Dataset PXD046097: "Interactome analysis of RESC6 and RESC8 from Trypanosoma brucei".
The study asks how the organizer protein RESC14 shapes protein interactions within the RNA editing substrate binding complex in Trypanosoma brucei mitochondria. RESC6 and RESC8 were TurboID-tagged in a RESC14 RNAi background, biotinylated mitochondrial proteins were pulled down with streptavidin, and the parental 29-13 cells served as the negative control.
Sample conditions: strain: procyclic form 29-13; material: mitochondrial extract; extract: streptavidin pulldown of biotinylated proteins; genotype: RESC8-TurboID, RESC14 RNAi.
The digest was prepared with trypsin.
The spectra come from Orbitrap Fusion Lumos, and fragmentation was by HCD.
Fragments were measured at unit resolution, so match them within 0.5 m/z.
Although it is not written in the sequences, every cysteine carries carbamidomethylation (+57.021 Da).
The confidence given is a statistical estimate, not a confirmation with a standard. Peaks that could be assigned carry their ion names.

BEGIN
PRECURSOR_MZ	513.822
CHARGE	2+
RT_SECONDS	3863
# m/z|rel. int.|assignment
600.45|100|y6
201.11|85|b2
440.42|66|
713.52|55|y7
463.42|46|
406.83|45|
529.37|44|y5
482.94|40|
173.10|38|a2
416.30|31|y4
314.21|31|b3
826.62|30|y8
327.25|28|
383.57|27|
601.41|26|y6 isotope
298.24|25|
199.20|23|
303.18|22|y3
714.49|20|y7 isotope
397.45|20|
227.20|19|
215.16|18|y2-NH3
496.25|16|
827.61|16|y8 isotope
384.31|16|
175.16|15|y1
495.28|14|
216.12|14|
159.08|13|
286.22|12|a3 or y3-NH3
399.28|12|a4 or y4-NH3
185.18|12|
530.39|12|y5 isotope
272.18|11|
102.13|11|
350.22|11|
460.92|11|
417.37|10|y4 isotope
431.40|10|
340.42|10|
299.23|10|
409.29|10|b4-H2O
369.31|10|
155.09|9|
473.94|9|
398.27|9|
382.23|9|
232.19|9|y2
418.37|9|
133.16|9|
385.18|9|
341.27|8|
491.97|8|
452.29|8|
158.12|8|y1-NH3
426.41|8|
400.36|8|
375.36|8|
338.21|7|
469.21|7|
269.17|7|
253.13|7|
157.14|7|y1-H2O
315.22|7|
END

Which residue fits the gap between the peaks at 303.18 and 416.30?
A gap of 113.12 fits leucine or isoleucine (L/I), residue mass 113.08.

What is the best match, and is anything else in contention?
1) AELLALLAGR	very high

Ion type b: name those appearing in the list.
b2 and b3.

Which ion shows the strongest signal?
The signal at m/z 600.45 is annotated y6: the last 6 residues (ALLAGR), charge 1+.

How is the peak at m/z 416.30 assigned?
m/z 416.30 is assigned as y4, that is, the last 4 residues (LAGR), charge 1+.

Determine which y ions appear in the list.
y1, y2, y3, y4, y5, y6, y7 and y8.